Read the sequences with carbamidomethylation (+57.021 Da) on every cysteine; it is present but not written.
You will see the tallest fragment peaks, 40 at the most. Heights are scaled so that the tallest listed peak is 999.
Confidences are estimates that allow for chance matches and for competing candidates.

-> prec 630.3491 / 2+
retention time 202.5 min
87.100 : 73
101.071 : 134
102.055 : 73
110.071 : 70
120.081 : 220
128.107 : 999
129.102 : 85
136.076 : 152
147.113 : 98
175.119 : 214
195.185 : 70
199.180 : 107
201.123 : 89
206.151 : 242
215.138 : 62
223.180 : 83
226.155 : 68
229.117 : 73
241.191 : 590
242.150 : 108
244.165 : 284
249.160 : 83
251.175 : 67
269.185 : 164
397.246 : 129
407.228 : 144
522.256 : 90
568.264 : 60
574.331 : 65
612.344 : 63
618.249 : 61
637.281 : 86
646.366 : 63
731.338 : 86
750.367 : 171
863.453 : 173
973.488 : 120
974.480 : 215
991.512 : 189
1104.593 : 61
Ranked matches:
- [+42.0106]-IIQLLDDYPK [99%]
Error: +2.2 ppm
Matched intensity: 70%
Fragment assignments: [(101.071, "Imm-Q"), (128.107, "a1"), (129.102, "y1-H2O"), (136.076, "Imm-Y"), (147.113, "y1"), (201.123, "int. LD-CO"), (226.155, "y2-H2O"), (229.117, "int. LD"), (241.191, "a2"), (242.150, "int. IQ"), (244.165, "y2"), (251.175, "b2-H2O"), (269.185, "b2"), (397.246, "b3"), (407.228, "y3"), (522.256, "y4"), (637.281, "y5"), (750.367, "y6"), (863.453, "y7"), (974.480, "y8-NH3"), (991.512, "y8"), (1104.593, "y9")]

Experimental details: The biological source of the sample is Homo sapiens. Sample conditions: strain: OVISE; material: cultured cells; genotype: ARID1A mutant with tet-inducible wild-type ARID1A; treatment: vehicle (DMSO); time: 96 h; medium: RPMI 1640 with 10% fetal calf serum. Cleavage enzyme: trypsin. MS/MS fragmentation: HCD.